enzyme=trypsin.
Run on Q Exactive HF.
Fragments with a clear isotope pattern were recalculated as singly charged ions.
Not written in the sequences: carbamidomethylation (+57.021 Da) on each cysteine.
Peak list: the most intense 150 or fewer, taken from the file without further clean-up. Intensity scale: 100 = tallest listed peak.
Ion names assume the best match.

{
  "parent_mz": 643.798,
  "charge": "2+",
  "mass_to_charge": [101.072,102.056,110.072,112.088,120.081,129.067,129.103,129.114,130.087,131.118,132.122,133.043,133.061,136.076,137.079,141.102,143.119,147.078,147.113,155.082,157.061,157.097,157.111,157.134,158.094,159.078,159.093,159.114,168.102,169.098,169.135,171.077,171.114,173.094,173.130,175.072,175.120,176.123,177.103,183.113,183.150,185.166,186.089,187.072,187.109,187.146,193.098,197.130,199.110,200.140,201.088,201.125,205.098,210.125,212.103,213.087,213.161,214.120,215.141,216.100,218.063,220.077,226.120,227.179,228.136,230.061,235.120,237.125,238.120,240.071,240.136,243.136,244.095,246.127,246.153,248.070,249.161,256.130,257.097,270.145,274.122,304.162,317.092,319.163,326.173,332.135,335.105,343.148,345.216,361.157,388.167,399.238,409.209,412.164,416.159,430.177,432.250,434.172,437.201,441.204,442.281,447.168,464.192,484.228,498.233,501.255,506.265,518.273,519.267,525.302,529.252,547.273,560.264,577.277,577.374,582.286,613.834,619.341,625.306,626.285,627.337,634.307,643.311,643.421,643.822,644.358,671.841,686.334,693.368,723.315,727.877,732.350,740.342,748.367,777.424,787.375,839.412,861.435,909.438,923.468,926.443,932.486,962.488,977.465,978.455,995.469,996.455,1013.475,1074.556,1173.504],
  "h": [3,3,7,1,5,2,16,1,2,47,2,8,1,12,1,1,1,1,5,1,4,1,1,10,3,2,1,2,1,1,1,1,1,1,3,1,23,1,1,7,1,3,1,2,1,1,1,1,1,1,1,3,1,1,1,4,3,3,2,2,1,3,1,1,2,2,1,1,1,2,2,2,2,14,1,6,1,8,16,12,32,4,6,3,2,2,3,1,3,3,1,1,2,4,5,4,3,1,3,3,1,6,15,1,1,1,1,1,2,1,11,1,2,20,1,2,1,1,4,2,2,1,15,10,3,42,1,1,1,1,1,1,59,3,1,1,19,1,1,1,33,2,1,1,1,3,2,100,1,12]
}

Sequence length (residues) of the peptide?
10 residues in total.

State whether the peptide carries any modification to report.
Nope.

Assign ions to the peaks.
102.056 imm(E), 112.088 imm(R-NH3), 129.114 imm(R), 133.043 imm(C(cam)), 136.076 imm(Y), 137.079 imm(Y) iso1, 147.078 int SS-CO, 157.061 int SS-H2O, 157.111 y1-H2O, 158.094 y1-NH3, 159.114 int SV-CO, 169.098 int SV-H2O, 175.072 int SS, 175.120 y1, 176.123 y1 iso1, 187.109 int SV, 220.077 int CS-CO, 230.061 int CS-H2O, 246.127 a2, 248.070 int CS, 274.122 b2, 304.162 y2, 317.092 int CSS-H2O, 335.105 int CSS, 343.148 b3-H2O, 361.157 b3, 430.177 b4-H2O, 434.172 int CSSV, 437.201 int SSVY, 447.168 y3-NH3, 464.192 y3, 498.233 y8-H2O++, 577.277 y4, 723.315 y5-NH3, 740.342 y5, 839.412 y6, 926.443 y7, 995.469 y8-H2O, 996.455 y8-NH3, 1013.475 y8, 1173.504 y9

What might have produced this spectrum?
LCSSVYICER (very strong)

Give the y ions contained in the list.
y1, y2, y3, y4, y5, y6, y7, y8 and y9.

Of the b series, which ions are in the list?
b2 and b3.

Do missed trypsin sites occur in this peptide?
No, none.

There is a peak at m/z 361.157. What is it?
The ion at m/z 361.157 is b3, corresponding to the first 3 residues (LCS), charge 1+.